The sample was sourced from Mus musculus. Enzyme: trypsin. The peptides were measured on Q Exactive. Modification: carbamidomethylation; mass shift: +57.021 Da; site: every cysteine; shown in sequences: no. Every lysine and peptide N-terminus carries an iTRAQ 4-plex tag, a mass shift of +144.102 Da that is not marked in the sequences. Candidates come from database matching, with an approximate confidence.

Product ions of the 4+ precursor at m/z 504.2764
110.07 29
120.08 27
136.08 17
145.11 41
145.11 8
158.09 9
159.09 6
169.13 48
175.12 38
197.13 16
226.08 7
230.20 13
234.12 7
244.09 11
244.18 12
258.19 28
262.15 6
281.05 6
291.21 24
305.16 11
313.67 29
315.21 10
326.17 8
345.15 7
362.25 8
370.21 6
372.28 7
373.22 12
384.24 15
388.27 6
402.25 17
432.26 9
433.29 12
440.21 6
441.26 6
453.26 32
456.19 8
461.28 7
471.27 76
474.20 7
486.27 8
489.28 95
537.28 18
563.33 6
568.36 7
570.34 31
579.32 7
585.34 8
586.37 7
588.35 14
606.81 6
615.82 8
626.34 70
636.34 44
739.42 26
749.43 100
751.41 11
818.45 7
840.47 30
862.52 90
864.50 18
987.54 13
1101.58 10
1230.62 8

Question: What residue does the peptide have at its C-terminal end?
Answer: That is arginine (R).

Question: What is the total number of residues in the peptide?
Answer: A total of 18 residues.

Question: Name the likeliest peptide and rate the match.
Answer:
* VASSVPVENFTIHGGLSR [confident, 99%]

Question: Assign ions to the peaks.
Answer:
- 489.28: b(4)
- 471.27: b(4)-18
- 626.34: y(6)
- 169.13: int(VP-28)
- 145.11: tag ion
- 175.12: y(1)
- 570.34: b(5)-18
- 840.47: y(8)
- 313.67: y(6)(2+)
- 110.07: imm(H)
- 120.08: imm(F)
- 739.42: y(7)
- 402.25: b(3)
- 197.13: int(VP)
- 384.24: b(3)-18
- 588.35: b(5)
- 987.54: y(9)
- 244.18: b(1)
- 244.09: int(EN)
- 305.16: y(6)-17(2+)
- 1101.58: y(10)
- 315.21: b(2)
- 432.26: y(4)
- 158.09: y(1)-17
- 1230.62: y(11)
- 615.82: y(11)(2+)
- 326.17: int(PVE)
- 461.28: a(4)
- 226.08: int(EN-18)
- 440.21: int(PVEN)
- 606.81: y(11)-18(2+)
- 370.21: y(7)(2+)
- 262.15: y(2)

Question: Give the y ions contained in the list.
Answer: y1, y2, y4, y6, y7, y8, y9, y10 and y11.